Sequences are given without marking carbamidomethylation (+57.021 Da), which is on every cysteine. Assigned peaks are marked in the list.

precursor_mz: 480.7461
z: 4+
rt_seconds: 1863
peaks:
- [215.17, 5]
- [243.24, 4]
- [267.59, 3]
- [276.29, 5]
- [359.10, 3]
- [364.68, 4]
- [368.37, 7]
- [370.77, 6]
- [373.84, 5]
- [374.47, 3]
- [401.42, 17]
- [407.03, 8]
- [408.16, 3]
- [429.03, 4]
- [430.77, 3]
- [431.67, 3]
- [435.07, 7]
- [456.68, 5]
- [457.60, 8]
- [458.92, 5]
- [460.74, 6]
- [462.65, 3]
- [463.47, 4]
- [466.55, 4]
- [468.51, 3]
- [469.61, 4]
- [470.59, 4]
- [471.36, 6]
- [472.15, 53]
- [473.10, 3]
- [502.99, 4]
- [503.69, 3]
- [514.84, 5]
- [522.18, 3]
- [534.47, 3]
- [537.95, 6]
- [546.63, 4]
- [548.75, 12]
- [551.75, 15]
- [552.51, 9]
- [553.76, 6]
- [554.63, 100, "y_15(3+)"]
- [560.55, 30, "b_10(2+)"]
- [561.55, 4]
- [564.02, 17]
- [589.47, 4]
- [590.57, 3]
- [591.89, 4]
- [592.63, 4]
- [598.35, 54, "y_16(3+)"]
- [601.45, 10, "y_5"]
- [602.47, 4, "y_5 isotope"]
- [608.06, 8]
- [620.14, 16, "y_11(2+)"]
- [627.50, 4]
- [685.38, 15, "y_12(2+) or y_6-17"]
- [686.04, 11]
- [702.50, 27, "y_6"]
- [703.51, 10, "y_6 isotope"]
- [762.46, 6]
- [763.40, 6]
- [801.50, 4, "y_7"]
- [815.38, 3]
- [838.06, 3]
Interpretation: KMPGHMGNEHVTIQNVK
Assignment confidence: 99%
Mods: none
Calculated monoisotopic mass: 1918.9506 Da
Explained intensity: 44%
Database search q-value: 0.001
Protein match: Large ribosomal subunit protein uL3m (MRPL9, P31334)
Order taken from the database: P3-M6, G7-H10, I13-K17

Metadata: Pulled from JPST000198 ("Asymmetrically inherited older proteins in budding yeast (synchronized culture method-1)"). Sampled organism(s): Saccharomyces cerevisiae. The sample: material: daughter cells; treatment: alpha-factor synchronization; time: one cell cycle after G1 release; fraction: fraction 22. The protease used was trypsin. Source instrument: LTQ Orbitrap. Fragment m/z values are accurate only to about 0.5.